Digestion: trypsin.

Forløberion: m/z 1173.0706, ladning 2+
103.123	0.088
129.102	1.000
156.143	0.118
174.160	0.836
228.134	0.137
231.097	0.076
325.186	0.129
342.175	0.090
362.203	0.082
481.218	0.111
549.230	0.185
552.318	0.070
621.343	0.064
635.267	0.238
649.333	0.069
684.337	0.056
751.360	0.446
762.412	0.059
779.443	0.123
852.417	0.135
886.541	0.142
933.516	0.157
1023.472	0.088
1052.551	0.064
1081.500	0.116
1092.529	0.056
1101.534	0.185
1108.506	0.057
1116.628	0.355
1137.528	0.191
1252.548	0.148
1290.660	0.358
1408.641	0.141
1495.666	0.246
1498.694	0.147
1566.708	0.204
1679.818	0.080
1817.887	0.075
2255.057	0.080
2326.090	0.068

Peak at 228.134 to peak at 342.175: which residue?
A difference of 114.041 is observed; it matches asparagine (N), residue mass 114.043.

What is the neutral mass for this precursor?
Take the m/z, subtract 1.00728, multiply what remains by 2, and you get 2344.127 Da.

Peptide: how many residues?
A total of 22 residues.

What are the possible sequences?
VQNPLNLASGVDNGNTPYETNK (prob. 0.99)

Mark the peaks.
362.203 = y3+, 751.360 = y6+, 852.417 = y7+, 1023.472 = y9+, 1137.528 = y10+, 1252.548 = y11+, 1408.641 = y13+, 1495.666 = y14+, 1566.708 = y15+, 1679.818 = y16+, 228.134 = b2+, 342.175 = b3+, 552.318 = b5+, 779.443 = b7+, 129.102 = y1-H2O+, 649.333 = b6-NH3+, 762.412 = b7-NH3+, 325.186 = internal NPL

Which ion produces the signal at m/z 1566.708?
m/z 1566.708 is y15+: the last 15 residues (ASGVDNGNTPYETNK), charge 1+.

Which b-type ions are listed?
b2, b3, b5 and b7.